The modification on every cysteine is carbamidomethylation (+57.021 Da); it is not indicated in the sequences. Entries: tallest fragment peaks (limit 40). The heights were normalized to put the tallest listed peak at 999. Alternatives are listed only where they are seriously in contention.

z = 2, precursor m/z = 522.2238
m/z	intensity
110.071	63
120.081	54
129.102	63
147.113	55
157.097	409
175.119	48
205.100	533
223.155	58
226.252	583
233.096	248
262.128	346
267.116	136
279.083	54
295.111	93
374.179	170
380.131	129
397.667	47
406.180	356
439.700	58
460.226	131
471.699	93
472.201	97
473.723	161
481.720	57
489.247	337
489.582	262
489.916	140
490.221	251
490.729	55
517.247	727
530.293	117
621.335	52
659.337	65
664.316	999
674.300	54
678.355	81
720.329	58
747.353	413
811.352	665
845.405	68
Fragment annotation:
m/z 175.119: y1 +R
m/z 460.226: y4 +GNN
m/z 517.247: y5 +G
m/z 664.316: y6 +F
m/z 811.352: y7 +M[Oxidation]
m/z 406.180: y7++
m/z 471.699: y8++ +M
m/z 233.096: b2 +TM
m/z 380.131: b3 +M[Oxidation]
m/z 747.353: y7-CH4SO
m/z 374.179: y7-CH4SO++
m/z 397.667: y7-NH3++
m/z 439.700: y8-CH4SO++
m/z 205.100: a2
m/z 490.221: precursor-CH4SO++
m/z 267.116: int(M[Oxidation]F-CO)
m/z 279.083: int(MM[Oxidation])
m/z 295.111: int(M[Oxidation]F)
m/z 120.081: imm. F
m/z 472.201: y8++ isotope
Call: TMM[Oxidation]FGGNNR
Confidence in the match: 0.99
Modifications: oxidation on M3
Chemical formula: C41H66N14O14S2
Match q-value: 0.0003
Precursor neutral mass: 1042.433 Da
Residues the ladder does not order: G6-N8

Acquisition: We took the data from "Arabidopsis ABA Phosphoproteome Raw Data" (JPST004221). Organism(s): Arabidopsis thaliana. Sample conditions: strain: Col-0; genotype: wild type; material: root; treatment: abscisic acid (ABA); dose: 50 µM; time: 0 min; extract: phosphopeptide enrichment (HAMMOC). For digestion, trypsin was used. The mass spectrometer used was Q Exactive, with HCD as the fragmentation method.